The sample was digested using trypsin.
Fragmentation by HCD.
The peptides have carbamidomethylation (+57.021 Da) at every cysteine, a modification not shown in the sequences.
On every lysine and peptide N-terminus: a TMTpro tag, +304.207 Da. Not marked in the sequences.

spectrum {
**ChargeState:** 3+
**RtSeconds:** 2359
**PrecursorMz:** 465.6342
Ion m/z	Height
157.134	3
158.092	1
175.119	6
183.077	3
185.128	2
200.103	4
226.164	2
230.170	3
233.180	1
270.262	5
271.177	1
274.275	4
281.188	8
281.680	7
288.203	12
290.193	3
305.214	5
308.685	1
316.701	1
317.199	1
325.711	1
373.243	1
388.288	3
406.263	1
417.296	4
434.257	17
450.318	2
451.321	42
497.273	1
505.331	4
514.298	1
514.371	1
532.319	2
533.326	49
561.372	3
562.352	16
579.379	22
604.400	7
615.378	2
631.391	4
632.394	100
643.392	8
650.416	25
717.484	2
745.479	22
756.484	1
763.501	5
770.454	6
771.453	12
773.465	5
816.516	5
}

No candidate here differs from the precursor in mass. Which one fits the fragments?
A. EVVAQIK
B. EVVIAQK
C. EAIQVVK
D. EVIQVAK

EVVIAQK (B). The counts of b and y ions that match are 6 for A, 12 for B, 3 for C and 4 for D.

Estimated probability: 0.99
What each peak is: internal-IA-CO at 157.13, internal-IA at 185.13, internal-AQ at 200.10, y1^2 at 226.16, y2-NH3^2 at 281.68, y2^2 at 290.19, cleaved tag at 305.21, y3-NH3^2 at 317.20, y3^2 at 325.71, a1 at 406.26, b1 at 434.26, y1 at 451.32, a2 at 505.33, b2 at 533.33, y2-H2O at 561.37, y2-NH3 at 562.35, y2 at 579.38, a3 at 604.40, b3 at 632.39, y3 at 650.42, a4 at 717.48, b4 at 745.48, y4 at 763.50, b5 at 816.52